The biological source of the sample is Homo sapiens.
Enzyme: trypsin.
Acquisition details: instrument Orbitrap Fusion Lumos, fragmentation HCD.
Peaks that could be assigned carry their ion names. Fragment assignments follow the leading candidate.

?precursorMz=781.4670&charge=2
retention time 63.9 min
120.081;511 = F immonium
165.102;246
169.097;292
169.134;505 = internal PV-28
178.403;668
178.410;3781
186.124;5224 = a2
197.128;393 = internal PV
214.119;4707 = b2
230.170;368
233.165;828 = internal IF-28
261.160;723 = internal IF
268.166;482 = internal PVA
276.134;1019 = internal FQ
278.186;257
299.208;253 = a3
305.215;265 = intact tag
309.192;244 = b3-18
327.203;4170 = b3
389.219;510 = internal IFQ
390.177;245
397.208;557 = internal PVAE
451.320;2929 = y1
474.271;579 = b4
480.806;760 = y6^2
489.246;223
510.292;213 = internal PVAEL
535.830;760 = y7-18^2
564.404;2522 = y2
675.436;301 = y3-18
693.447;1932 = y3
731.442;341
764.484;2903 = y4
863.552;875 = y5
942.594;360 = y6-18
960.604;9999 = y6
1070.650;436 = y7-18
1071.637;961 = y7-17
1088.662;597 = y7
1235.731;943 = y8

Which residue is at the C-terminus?
Lysine (K).

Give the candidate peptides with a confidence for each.
NVIFQPVAELK(+304.21)
Probability correct: 0.99
Competing matches: none in contention

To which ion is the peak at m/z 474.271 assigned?
The peak at m/z 474.271 comes from b4, that is, the first 4 residues (NVIF), charge 1+.

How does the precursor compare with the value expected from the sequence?
m/z (calc) = 781.4673; error = -0.4 ppm.

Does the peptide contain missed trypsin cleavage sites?
Count: 0.

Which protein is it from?
ATP-dependent 6-phosphofructokinase, platelet type (PFKP, Q01813), residues 726 to 736.